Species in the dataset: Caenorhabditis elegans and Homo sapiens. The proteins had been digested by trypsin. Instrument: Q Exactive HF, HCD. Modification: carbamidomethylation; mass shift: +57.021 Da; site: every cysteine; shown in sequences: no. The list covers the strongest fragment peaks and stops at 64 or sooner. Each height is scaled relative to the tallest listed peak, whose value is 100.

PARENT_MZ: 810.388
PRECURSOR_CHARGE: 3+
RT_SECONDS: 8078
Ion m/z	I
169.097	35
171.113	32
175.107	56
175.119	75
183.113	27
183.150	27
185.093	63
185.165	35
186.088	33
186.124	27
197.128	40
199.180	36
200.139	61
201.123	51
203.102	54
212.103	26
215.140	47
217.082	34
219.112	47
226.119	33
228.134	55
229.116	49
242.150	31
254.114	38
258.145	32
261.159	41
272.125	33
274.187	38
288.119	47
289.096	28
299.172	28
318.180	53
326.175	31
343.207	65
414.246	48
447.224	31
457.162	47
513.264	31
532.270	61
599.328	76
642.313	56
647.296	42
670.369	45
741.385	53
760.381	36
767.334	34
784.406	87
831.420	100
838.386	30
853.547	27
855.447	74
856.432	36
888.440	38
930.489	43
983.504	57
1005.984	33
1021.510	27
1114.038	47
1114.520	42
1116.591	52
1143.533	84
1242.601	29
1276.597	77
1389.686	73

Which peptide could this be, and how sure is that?
TTSEAIDANHLCWVALDEEVR
Assignment confidence: 99%

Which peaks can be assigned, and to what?
a2 at 175.11; y1 at 175.12; b2-H2O at 185.09; b2 at 203.10; b3-H2O at 272.13; y2 at 274.19; int(SEA) at 288.12; y4 at 532.27; y5 at 647.30; y6 at 760.38; y7 at 831.42; y8 at 930.49; y17++ at 1005.98; y19++ at 1114.04; y10 at 1276.60; y11 at 1389.69

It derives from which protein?
Probable 3',5'-cyclic phosphodiesterase pde-2 (pde-2, P30645, Caenorhabditis elegans), residues 651 to 671.

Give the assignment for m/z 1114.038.
The ion y19++ accounts for m/z 1114.038: the last 19 residues (SEAIDANHLCWVALDEEVR), charge 2+.